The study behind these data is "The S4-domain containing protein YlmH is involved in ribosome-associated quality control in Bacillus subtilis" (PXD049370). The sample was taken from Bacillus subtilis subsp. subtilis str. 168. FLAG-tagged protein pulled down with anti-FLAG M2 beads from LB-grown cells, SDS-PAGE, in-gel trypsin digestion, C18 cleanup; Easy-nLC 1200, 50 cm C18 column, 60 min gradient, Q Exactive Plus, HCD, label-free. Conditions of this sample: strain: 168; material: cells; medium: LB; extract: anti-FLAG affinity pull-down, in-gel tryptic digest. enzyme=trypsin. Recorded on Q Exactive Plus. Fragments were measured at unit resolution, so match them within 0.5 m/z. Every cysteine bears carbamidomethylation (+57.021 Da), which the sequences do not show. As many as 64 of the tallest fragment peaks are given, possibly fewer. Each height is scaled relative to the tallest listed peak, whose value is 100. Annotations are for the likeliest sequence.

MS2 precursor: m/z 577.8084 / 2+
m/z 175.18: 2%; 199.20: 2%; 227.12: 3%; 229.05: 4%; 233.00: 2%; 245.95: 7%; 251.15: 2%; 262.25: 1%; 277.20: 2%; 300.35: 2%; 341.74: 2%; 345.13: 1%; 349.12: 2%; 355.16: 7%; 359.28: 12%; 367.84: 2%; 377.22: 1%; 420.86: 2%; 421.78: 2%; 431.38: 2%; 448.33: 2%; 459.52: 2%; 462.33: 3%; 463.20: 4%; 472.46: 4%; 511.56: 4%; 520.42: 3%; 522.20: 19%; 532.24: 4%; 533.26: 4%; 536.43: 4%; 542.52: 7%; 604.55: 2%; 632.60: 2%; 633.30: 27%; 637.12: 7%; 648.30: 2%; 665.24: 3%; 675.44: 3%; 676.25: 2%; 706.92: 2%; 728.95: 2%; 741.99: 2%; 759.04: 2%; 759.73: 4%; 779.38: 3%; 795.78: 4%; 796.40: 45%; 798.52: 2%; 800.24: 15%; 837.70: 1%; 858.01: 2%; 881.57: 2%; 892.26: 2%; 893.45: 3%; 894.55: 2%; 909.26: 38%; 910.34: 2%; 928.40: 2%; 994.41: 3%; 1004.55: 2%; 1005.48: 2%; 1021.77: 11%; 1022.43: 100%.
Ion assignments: 245.95: y2; 359.28: y3; 522.20: y4; 637.12: y5; 800.24: y6; 227.12: b2; 355.16: b3; 633.30: b5; 796.40: b6; 909.26: b7; 1022.43: b8; 229.05: y2-NH3; 779.38: b6-NH3; 892.26: b7-NH3; 1005.48: b8-NH3; 199.20: a2
Top candidate: IIQYDYILN
Match confidence: near certain, 99%
Chemical formula: C55H83N11O16 | Calculated mass: 1153.6019 Da | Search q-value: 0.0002 | Precursor neutral mass: 1153.602 Da | Residues whose order the peaks leave open: none